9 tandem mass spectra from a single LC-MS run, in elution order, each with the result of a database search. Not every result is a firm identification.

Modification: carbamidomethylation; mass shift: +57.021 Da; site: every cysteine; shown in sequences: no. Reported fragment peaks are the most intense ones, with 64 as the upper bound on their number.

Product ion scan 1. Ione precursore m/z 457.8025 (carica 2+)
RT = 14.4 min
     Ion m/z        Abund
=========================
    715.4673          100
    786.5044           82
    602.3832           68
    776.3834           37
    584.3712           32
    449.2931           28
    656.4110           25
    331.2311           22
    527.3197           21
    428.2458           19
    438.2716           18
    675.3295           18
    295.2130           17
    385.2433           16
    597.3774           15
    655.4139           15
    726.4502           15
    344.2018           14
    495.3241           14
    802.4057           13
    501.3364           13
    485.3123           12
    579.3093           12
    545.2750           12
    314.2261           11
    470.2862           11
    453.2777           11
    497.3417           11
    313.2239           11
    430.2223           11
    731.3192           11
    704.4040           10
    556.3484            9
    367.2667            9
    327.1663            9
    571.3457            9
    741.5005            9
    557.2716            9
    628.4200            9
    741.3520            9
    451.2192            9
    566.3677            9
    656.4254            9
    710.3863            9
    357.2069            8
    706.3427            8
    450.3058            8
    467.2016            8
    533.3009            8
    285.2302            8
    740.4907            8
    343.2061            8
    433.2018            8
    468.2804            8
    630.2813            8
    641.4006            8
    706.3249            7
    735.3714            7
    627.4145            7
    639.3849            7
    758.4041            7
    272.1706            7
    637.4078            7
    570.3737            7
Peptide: KAITAVALK 0.99
Chemical formula: C42H79N11O11 | Theoretical neutral mass: 913.5961 Da | Taxon: Homo sapiens
Ion assignments: 285.23 (a(3)), 295.21 (b(3)-H2O), 313.22 (b(3)), 331.23 (y(3)), 385.24 (y(8)-NH3++), 449.29 (p-NH3++), 468.28 (b(5)-NH3), 485.31 (b(5)), 501.34 (y(5)), 566.37 (b(6)-H2O), 584.37 (b(6)), 602.38 (y(6)), 627.41 (a(7)), 637.41 (b(7)-H2O), 655.41 (b(7)), 715.47 (y(7)), 786.50 (y(8))

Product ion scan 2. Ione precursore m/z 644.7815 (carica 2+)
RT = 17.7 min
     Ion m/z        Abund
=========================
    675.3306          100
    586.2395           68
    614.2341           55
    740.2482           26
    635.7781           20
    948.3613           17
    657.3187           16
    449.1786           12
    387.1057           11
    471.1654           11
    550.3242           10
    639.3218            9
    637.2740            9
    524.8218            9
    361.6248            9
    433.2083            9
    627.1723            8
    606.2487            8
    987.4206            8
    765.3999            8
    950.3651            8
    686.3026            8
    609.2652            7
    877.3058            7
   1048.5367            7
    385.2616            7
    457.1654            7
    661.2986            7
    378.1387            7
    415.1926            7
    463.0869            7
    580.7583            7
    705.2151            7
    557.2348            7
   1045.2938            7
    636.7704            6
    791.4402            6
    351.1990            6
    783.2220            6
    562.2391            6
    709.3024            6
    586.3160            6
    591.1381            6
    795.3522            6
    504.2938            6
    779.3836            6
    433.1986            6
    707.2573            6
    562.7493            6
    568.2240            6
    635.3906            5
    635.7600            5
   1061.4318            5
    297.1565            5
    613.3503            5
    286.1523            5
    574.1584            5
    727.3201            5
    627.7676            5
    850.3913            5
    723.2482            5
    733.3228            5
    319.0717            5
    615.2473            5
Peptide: GKAPEEDEEER 0.60; else something else 0.40
Ion assignments: 286.15 (y(2)-H2O), 415.19 (y(3)-H2O), 433.21 (y(3)), 562.24 (y(4)), 635.78 (p-H2O++), 709.30 (b(7)-H2O), 727.32 (b(7))

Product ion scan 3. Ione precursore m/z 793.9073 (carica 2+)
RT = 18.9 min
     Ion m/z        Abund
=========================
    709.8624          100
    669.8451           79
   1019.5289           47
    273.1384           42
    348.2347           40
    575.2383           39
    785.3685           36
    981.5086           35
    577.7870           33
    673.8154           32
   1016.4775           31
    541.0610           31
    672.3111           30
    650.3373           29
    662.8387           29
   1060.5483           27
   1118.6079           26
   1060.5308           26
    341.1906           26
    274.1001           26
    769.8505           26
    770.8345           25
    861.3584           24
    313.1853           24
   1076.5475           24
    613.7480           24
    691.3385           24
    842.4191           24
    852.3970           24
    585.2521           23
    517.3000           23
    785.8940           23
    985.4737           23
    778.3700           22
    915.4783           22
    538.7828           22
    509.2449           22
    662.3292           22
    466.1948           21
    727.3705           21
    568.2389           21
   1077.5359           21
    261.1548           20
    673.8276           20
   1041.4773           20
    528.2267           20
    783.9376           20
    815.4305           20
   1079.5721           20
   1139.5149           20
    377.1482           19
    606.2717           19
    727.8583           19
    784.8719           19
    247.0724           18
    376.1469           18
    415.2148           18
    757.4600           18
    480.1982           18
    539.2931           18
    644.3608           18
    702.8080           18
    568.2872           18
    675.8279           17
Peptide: APHYVLSQLTTDNK 0.90
Chemical formula: C70H111N19O23 | Theoretical neutral mass: 1585.8100 Da | Taxon: Homo sapiens
Ion assignments: 261.15 (y(2)), 568.29 (b(5)), 709.86 (y(12)++), 1019.53 (y(9)), 1118.61 (y(10))

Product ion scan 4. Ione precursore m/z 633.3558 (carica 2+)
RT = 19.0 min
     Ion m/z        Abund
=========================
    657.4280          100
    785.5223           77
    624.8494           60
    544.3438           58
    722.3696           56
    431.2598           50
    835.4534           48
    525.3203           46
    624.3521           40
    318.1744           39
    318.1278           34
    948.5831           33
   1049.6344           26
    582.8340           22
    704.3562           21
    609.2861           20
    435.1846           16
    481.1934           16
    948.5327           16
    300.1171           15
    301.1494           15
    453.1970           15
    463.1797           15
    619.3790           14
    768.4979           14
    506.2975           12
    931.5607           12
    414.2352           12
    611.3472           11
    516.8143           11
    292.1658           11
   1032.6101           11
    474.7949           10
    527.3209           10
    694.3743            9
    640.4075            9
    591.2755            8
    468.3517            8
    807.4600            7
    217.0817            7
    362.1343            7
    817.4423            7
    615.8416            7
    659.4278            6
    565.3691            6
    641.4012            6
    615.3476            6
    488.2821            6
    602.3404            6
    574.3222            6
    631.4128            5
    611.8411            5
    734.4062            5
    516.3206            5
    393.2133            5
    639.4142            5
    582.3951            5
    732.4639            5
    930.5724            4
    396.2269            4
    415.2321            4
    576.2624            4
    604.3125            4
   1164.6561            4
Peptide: TDTYKLILNGK 0.99
Chemical formula: C57H96N14O18 | Theoretical neutral mass: 1264.7027 Da | Taxon: Streptococcus sp.
Ion assignments: 217.08 (b(2)), 292.17 (int YK), 300.12 (b(3)-H2O), 301.15 (y(3)-NH3), 318.13 (b(3)), 318.17 (y(3)), 393.21 (int TYK), 414.24 (y(4)-NH3), 431.26 (y(4)), 453.20 (a(4)), 463.18 (b(4)-H2O), 468.35 (int KLIL), 474.79 (y(8)++), 481.19 (b(4)), 506.30 (int TYKL), 516.32 (y(9)-H2O++), 525.32 (y(9)++), 527.32 (y(5)-NH3), 544.34 (y(5)), 574.32 (y(10)-NH3++), 582.83 (y(10)++), 591.28 (b(5)-H2O), 609.29 (b(5)), 624.35 (p-H2O++), 624.85 (p-NH3++), 640.41 (y(6)-NH3), 657.43 (y(6)), 694.37 (a(6)), 704.36 (b(6)-H2O), 722.37 (b(6)), 768.50 (y(7)-NH3), 785.52 (y(7)), 807.46 (a(7)), 817.44 (b(7)-H2O), 835.45 (b(7)), 931.56 (y(8)-NH3), 948.53 (b(8)), 948.58 (y(8)), 1032.61 (y(9)-NH3), 1049.63 (y(9)), 1164.66 (y(10))

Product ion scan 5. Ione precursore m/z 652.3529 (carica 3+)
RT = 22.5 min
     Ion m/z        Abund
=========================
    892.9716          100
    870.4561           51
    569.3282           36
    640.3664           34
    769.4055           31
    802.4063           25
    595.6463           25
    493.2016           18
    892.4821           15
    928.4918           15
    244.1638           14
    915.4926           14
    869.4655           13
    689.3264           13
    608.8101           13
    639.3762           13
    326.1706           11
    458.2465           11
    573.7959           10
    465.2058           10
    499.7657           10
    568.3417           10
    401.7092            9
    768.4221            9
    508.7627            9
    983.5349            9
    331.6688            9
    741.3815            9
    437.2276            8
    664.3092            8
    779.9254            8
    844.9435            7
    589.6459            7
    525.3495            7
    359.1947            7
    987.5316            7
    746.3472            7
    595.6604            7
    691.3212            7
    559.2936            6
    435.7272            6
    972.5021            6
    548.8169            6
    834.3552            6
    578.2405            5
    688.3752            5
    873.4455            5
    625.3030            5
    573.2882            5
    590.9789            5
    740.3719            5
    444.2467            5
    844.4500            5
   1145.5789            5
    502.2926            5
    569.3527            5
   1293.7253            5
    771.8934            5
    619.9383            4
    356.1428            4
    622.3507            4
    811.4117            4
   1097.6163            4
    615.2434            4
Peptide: MVACRAIGILSRFSAFR 0.90
Chemical formula: C86H143N27O21S2 | Theoretical neutral mass: 1954.0393 Da | Taxon: Homo sapiens
Ion assignments: 401.71 (b(7)++), 435.73 (y(7)++), 548.82 (y(9)++), 689.33 (b(6)), 802.41 (b(7)), 870.46 (y(7)), 972.50 (b(9)), 983.53 (y(8))

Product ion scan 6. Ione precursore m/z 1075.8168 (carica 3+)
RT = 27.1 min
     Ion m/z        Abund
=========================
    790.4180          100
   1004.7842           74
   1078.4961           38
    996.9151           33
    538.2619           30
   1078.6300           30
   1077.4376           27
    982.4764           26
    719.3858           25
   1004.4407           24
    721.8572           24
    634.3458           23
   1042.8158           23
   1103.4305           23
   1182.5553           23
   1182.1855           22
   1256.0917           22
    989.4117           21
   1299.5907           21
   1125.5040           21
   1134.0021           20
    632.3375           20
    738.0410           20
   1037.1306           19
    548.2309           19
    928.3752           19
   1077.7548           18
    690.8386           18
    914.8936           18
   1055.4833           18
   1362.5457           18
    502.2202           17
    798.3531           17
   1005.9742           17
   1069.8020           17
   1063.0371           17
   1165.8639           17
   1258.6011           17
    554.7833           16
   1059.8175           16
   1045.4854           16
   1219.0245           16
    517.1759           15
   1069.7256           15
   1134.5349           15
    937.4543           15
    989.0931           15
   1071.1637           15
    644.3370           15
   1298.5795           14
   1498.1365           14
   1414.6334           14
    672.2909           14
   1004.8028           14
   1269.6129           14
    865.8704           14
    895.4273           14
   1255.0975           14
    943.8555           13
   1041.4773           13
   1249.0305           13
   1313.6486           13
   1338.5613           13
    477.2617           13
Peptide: EEEEISELQEDDRDQFSDQLASVGMLGR 0.90
Chemical formula: C132H209N37O55S | Theoretical neutral mass: 3224.4415 Da | Taxon: Homo sapiens
Ion assignments: 517.18 (b(4)), 690.84 (y(13)++), 719.39 (y(7)), 790.42 (y(8)), 996.92 (b(16)++), 1069.80 (p-H2O+++), 1125.50 (y(20)-NH3++), 1134.00 (y(20)++), 1255.10 (y(22)++), 1298.58 (y(23)++), 1338.56 (b(23)-NH3++)

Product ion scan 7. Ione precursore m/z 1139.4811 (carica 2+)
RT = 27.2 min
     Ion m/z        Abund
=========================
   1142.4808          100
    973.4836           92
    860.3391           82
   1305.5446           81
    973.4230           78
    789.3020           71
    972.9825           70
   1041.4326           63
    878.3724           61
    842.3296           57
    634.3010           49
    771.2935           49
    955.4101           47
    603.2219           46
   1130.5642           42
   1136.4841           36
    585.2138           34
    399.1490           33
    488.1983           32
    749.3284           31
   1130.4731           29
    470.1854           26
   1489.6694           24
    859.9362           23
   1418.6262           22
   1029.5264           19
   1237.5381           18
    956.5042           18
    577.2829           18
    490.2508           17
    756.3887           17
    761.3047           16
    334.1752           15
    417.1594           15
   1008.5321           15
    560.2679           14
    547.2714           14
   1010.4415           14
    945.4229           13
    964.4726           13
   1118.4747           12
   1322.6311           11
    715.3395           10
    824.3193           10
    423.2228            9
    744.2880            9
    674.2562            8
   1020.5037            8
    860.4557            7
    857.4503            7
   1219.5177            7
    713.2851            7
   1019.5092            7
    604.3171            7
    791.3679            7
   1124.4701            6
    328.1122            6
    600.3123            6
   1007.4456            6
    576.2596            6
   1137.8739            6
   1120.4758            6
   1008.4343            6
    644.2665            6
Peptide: EESAADWALYTYEDGSDDLK 0.99
Chemical formula: C99H140N22O40 | Theoretical neutral mass: 2276.9597 Da | Taxon: Homo sapiens
Ion assignments: 328.11 (b(3)-H2O), 399.15 (b(4)-H2O), 417.16 (b(4)), 470.19 (b(5)-H2O), 488.20 (b(5)), 490.25 (y(4)), 577.28 (y(5)), 585.21 (b(6)-H2O), 603.22 (b(6)), 634.30 (y(6)), 644.27 (y(11)-H2O++), 749.33 (y(7)), 761.30 (a(7)), 771.29 (b(7)-H2O), 789.30 (b(7)), 842.33 (b(8)-H2O), 860.34 (b(8)), 878.37 (y(8)), 945.42 (a(9)), 955.41 (b(9)-H2O), 973.42 (b(9)), 1010.44 (y(18)++), 1041.43 (y(9)), 1118.47 (b(10)-H2O), 1124.47 (y(10)-H2O), 1130.47 (p-H2O++), 1136.48 (b(10)), 1142.48 (y(10)), 1219.52 (b(11)-H2O), 1237.54 (b(11)), 1305.54 (y(11)), 1418.63 (y(12)), 1489.67 (y(13))

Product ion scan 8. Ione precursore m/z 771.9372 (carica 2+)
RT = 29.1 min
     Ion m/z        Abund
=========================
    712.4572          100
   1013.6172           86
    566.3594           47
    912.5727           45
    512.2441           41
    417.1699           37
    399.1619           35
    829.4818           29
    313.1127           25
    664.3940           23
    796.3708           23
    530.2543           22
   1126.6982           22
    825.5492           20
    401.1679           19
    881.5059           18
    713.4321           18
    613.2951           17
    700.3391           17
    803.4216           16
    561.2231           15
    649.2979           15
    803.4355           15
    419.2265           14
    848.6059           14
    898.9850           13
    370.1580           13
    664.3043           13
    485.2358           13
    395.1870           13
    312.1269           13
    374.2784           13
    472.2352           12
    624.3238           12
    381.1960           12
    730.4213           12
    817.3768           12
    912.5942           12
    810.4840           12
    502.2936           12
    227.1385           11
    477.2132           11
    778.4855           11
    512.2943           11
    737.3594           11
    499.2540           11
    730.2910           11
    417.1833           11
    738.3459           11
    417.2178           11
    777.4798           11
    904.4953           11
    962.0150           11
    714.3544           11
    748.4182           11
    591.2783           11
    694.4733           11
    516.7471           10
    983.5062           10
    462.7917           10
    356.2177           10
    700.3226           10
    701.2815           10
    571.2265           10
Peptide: SQNSLTSLPLEILK 0.90
Chemical formula: C68H119N17O23 | Theoretical neutral mass: 1541.8665 Da | Taxon: Homo sapiens
Ion assignments: 312.13 (b(3)-H2O), 313.11 (b(3)-NH3), 356.22 (int LEI), 399.16 (b(4)-H2O), 417.17 (b(4)), 512.24 (b(5)-H2O), 530.25 (b(5)), 613.30 (b(6)-H2O), 664.39 (y(12)++), 700.32 (b(7)-H2O), 712.46 (y(6)), 825.55 (y(7)), 912.57 (y(8)), 1013.62 (y(9)), 1126.70 (y(10))

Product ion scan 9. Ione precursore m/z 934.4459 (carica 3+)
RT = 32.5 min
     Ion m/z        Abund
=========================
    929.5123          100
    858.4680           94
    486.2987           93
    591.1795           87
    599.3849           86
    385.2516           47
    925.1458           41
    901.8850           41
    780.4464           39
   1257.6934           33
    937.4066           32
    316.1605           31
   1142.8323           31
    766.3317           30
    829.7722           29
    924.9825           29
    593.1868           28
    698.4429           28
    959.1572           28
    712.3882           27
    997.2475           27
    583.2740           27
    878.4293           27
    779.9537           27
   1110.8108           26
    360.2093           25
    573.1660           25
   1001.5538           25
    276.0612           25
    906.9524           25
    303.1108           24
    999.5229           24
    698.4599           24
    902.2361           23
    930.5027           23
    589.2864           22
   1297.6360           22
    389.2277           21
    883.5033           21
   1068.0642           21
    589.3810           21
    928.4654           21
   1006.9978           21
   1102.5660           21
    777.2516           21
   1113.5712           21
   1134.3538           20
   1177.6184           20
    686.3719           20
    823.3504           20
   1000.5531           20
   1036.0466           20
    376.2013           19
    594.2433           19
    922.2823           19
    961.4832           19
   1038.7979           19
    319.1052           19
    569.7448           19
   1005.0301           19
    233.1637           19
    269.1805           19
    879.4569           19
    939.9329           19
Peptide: DCWEEGPQLDNSISGLAACVLTLPR 0.90
Chemical formula: C119H189N33O41S2 | Theoretical neutral mass: 2800.3160 Da | Taxon: Homo sapiens
Ion assignments: 276.06 (b(2)), 303.11 (int AAC), 385.25 (y(3)), 486.30 (y(4)), 573.17 (b(4)-H2O), 591.18 (b(4)), 599.38 (y(5)), 698.46 (y(6)), 777.25 (b(6)), 858.47 (y(7)), 929.51 (y(8)), 1000.55 (y(9)), 1001.55 (y(9) iso1), 1257.69 (y(12))

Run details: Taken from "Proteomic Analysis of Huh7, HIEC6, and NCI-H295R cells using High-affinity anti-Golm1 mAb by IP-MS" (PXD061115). Organism of origin: Homo sapiens. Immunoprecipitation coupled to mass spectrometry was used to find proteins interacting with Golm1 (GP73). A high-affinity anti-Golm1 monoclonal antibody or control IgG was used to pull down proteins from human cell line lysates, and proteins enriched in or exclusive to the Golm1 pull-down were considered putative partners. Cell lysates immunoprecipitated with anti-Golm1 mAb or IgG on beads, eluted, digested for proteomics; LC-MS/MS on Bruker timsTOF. For digestion, trypsin was used. MS used: Bruker Daltonics timsTOF series.